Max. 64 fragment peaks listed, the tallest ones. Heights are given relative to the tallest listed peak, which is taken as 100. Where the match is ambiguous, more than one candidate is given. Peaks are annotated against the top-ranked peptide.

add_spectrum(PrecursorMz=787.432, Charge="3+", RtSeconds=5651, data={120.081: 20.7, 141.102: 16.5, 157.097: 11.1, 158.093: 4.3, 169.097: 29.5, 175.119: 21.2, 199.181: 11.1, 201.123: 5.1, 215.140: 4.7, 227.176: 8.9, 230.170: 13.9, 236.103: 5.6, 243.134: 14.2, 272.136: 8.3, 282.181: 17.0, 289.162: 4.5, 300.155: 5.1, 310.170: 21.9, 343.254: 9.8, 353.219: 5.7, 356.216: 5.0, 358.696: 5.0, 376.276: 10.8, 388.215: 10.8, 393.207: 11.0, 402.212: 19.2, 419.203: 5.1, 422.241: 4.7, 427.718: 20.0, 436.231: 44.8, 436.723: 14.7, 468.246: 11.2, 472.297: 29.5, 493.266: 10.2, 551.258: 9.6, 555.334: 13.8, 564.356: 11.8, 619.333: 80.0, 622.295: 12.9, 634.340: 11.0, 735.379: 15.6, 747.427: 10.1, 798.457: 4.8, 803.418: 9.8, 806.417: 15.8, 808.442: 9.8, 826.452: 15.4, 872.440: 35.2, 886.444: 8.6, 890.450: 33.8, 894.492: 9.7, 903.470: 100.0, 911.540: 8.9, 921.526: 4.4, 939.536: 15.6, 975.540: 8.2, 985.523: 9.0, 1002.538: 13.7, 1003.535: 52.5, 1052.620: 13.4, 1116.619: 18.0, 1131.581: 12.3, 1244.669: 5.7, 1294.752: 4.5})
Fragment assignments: y8 at 903.470, b3 at 619.333, b7 at 1003.535, y3 at 436.231, b6-H2O at 872.440, b6 at 890.450, internal-PA at 169.097, b2 at 472.297, y1 at 175.119, imm(F) at 120.081, b8 at 1116.619, internal-PAL at 282.181, internal-PA-CO at 141.102, y7 at 806.417, y6 at 735.379, b7-CH4SO at 939.536, b6-CH4SO at 826.452, internal-LE at 243.134, cleaved tag at 230.170, b3-CH4SO at 555.334, y9 at 1002.538, b8-CH4SO at 1052.620, y5 at 622.295, y10 at 1131.581, internal-PALAD at 468.246, internal-LL-CO at 199.181, b1 at 343.254, b5 at 803.418, y4 at 551.258, b7-H2O at 985.523, internal-LL at 227.176, y8-NH3 at 886.444, y2-NH3 at 272.136, a7 at 975.540, internal-PALA at 353.219, y11 at 1244.669, internal-LAD at 300.155, y3-NH3 at 419.203, internal-SL at 201.123, internal-LLE at 356.216, internal-LE-CO at 215.140, y2 at 289.162, b10-CH4SO at 1294.752, y1-NH3 at 158.093
Potential peptides:
1. [TMT6plex]-LEM[Oxidation]PSSLLLEVPALADFNR: 0.99
Chemical formula: C103[13C]4H175N24[15N]O32S | Share of listed intensity explained: 79% | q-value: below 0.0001 | Measured neutral mass: 2359.274 Da | Order not shown by the fragments: P4-S5

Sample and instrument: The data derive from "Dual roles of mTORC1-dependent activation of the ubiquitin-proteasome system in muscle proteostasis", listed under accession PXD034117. This sample is of Mus musculus origin. Proteomics of mouse muscle with chronic mTORC1 stimulation through muscle-specific Tsc1 deletion, with or without PKB/Akt stimulation, compared with controls. The study tests how mTORC1 drives ubiquitin-proteasome system stimulation and muscle atrophy. Experimental condition: material: skeletal muscle. The enzyme used for digestion was trypsin. Instrument of acquisition: Q Exactive HF.